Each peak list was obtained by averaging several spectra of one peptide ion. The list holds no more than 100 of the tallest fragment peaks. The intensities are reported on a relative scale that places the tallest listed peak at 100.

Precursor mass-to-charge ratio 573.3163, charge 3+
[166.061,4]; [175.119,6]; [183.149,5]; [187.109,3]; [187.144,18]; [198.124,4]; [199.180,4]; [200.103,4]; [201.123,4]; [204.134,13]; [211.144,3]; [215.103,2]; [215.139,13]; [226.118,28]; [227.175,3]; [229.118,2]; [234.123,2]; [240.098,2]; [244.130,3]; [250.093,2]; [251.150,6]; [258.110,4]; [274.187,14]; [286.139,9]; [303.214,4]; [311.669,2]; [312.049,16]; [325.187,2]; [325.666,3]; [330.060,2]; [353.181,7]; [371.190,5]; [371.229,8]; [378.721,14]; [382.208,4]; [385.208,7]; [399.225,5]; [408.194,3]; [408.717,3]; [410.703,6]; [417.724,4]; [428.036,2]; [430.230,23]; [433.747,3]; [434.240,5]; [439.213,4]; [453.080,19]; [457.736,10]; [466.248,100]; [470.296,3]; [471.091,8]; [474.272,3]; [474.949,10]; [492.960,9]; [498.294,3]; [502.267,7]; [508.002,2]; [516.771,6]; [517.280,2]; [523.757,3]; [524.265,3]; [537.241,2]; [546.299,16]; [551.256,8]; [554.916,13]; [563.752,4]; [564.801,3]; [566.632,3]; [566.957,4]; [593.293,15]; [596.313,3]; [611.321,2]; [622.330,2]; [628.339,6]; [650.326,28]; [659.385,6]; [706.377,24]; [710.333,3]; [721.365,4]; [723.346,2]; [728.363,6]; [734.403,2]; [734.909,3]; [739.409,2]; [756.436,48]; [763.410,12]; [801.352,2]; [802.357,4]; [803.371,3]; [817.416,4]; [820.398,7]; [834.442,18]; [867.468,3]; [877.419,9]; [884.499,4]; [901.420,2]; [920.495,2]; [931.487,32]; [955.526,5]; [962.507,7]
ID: IHGDQVLAQPLGADRK [99%]
Explained intensity: 27%; Backbone bonds with an ion: 9 of 15; Protein's organism: Escherichia coli; Stretches of unproven order: I1-H2, G3-Q5, G12-D14, R15-K16
Peak identities: y7 (756.436) | b6 (650.326) | b8 (834.442) | y5 (546.299) | y7 2+ (378.721) | b7 (763.410) | b5 (551.256) | b9 (962.507) | y6 (659.385) | b2 (251.150) | y9 (955.526) | y8-NH3 2+ (434.240) | b7 2+ (382.208) | b8-NH3 (817.416) | y8 (884.499) | b8 2+ (417.724) | y2 (303.214) | b6 2+ (325.666) | y8-NH3 (867.468) | b8-H2O 2+ (408.717) | y8-H2O 2+ (433.747) | y14 2+ iso1 (734.909) | a6 (622.330) | y14 2+ (734.403) | y7-NH3 (739.409)

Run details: The biological material was derived from Escherichia coli. Peptide fragmentation: HCD.